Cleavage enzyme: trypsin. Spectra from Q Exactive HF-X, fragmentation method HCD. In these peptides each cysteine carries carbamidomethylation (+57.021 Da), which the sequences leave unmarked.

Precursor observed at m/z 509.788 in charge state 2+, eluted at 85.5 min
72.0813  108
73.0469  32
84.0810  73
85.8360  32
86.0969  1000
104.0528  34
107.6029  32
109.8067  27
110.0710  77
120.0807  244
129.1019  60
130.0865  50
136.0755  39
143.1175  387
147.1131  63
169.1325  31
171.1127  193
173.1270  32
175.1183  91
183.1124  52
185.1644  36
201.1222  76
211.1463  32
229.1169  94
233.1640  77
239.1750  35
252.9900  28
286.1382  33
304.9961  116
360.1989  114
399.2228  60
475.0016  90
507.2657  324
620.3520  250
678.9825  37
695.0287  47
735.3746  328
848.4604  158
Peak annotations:
y(1)+ +R: 175.1183
y(3)+ +AN: 360.1989
y(4)+ +F: 507.2657
y(5)+ +L: 620.3520
y(6)+ +D: 735.3746
y(7)+ +L: 848.4604
b(2)+ +GL: 171.1127
b(4)+ +LD: 399.2228
a(2)+: 143.1175
internal LD-CO: 201.1222
internal LD: 229.1169
imm(L/I): 86.0969
imm(F): 120.0807
Candidate peptides:
1. GLLDLFANR - confident, 99%
Mods: none | Formula: C46H75N13O13 | Explained intensity: 72% | Bond coverage: 6 of 8 | Neutral mass: 1017.561 Da | Stretches of unproven order: G1-L2, A7-N8